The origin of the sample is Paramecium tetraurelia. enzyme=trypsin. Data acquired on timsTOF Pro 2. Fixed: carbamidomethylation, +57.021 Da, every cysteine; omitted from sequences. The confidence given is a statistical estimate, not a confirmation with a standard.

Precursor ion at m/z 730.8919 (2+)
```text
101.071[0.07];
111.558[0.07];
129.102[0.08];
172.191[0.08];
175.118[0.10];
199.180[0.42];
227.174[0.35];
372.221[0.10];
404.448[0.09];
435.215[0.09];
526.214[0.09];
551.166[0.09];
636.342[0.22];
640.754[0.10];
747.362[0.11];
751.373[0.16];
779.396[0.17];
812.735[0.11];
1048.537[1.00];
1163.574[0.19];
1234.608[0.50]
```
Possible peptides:
* IIADPTVDGQYIR | confident, 99%
Modified residues: none | Molecular formula: C65H105N17O21 | Measured neutral mass: 1459.769 Da | Residues whose order the peaks leave open: P5-V7, G9-I12
Assignments:
imm Q	101.071
y1	175.118
a2	199.180
b2	227.174
y5	636.342
y6	751.373
y9	1048.537
y10	1163.574
y11	1234.608